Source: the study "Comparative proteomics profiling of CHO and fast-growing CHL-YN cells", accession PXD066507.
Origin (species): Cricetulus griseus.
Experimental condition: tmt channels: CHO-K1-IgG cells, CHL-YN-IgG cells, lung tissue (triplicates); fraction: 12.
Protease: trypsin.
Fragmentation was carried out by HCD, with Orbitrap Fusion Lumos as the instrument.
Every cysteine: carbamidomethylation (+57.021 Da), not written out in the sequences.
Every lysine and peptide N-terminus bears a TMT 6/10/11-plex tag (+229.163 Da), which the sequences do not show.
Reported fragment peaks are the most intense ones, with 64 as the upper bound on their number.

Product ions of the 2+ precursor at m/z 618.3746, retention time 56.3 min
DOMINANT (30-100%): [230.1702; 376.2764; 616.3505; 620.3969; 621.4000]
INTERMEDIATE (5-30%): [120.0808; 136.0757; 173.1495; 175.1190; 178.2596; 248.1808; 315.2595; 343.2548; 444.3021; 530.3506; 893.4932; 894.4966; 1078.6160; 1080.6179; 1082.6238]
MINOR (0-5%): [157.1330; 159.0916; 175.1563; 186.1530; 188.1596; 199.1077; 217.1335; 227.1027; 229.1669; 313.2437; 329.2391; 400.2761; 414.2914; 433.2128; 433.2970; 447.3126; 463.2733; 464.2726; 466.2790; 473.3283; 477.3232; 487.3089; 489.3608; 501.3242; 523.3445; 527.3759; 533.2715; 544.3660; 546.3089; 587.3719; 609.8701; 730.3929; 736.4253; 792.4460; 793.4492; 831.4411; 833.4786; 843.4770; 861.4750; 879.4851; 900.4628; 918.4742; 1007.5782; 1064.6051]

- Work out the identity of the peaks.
  y1 (376.2764); y2 (523.3445); y3 (620.3969); y5 (792.4460); y6 (893.4932); b1 (343.2548); b2 (444.3021); b3 (501.3242); b4 (616.3505); a1 (315.2595); a3 (473.3283); immonium F (120.0808); tag ion (230.1702)

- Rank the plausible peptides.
  ITGDPFK
Confidence: very strong, 99%

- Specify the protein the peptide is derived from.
  Far upstream element-binding protein 3 isoform X3 (Fubp3, A0A9J7G9H8), residues 214 to 220 (other genes whose proteins hold it: 1).

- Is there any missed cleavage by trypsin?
  There are none.